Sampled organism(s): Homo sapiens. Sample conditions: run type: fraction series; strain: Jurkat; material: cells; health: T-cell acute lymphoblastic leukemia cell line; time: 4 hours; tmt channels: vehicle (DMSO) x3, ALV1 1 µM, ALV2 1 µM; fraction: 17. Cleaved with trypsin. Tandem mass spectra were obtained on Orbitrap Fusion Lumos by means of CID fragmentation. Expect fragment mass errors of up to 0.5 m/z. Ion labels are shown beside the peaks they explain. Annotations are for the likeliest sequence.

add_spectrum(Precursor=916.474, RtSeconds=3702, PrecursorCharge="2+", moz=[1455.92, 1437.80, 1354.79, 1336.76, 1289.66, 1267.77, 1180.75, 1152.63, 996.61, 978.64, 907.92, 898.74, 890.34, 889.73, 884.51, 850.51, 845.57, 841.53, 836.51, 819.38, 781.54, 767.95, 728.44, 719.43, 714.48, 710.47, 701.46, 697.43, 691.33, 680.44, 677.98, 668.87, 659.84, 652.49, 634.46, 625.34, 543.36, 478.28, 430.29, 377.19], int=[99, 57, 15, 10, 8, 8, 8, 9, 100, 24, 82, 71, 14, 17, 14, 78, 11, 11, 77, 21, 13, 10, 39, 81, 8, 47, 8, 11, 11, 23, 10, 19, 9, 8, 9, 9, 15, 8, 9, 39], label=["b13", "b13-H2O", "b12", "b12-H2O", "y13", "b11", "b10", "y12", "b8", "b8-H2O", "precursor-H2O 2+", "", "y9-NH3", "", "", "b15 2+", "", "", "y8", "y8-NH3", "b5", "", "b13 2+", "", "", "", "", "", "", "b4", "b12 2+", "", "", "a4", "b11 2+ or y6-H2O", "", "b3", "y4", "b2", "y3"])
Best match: [+229.1629]-TVLHTGSAPSSSTPFN
Estimated probability: 0.99
PTMs: a TMT 6/10/11-plex tag on the N-terminus
Molecular formula: C77[13C]4H127N20[15N]O27
Intensity explained: 70%
Backbone bonds with an ion: 10 of 15
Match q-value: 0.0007
Source protein: Chromodomain-helicase-DNA-binding protein 1 (CHD1, O14646)
Precursor neutral mass: 1830.933 Da
Termini: one end was not made by the enzyme